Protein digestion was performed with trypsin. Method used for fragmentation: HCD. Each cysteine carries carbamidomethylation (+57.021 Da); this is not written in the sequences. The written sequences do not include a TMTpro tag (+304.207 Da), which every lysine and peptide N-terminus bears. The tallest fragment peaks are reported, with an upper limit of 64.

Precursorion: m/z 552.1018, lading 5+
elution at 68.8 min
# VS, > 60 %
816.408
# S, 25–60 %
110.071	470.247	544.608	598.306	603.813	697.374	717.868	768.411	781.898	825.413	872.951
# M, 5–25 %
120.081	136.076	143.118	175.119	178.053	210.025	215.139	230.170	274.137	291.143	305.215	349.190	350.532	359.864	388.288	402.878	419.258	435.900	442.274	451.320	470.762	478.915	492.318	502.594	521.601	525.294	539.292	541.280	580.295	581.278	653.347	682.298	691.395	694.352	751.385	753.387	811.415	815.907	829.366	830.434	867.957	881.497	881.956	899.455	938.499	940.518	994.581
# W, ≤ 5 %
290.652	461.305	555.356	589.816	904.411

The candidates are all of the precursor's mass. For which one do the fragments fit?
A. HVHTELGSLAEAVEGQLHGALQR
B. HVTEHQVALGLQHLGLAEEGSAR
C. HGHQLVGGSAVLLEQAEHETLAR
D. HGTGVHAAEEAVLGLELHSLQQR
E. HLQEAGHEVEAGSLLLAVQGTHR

Selected: E, HLQEAGHEVEAGSLLLAVQGTHR. Matched b and y ion counts: 2 for A, 2 for B, 3 for C, 6 for D and 27 for E.

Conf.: 0.99
Annotated peaks: imm H 110.071; y(1) 175.119; y(5)-H2O++ 290.652; y(5)-NH3++ 291.143; cleaved tag 305.215; y(6)++ 349.190; b(7)+++ 359.864; b(8)+++ 402.878; b(9)+++ 435.900; b(1) 442.274; y(4) 470.247; b(6)++ 470.762; b(10)+++ 478.915; b(11)+++ 502.594; b(12)+++ 521.601; b(7)++ 539.292; b(2) 555.356; y(5)-H2O 580.295; y(5)-NH3 581.278; y(5) 598.306; b(8)++ 603.813; b(9)++ 653.347; y(6) 697.374; b(10)++ 717.868; y(7)-NH3 751.385; b(11)++ 753.387; y(7) 768.411; b(12)++ 781.898; b(13)-H2O++ 816.408; b(13)++ 825.413; b(14)-H2O++ 872.951; y(8) 881.497; b(14)++ 881.956; b(15)++ 938.499; b(6) 940.518; y(9) 994.581